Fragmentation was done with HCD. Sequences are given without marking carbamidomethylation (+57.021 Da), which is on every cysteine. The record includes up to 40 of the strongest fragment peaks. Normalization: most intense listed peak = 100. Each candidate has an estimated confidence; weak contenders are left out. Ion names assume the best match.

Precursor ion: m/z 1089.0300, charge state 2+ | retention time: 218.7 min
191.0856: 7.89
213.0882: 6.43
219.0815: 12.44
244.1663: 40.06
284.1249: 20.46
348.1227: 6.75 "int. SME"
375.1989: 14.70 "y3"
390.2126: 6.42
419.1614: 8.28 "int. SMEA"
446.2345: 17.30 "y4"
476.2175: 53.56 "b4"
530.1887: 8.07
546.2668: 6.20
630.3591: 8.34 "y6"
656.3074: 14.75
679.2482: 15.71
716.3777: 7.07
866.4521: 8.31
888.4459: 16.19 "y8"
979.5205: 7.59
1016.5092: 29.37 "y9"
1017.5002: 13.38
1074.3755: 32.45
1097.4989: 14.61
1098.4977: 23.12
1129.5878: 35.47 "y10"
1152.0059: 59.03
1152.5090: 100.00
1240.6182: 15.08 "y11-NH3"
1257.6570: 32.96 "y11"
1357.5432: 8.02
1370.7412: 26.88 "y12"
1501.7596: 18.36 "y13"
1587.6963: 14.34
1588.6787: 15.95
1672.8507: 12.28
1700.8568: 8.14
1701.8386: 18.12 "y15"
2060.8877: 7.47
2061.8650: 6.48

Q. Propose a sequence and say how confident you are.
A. {"KSMEAEMIQLQEELAAAER": 0.90}

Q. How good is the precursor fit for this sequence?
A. Calculation gives m/z 1089.0325, hence an error of -2.3 ppm.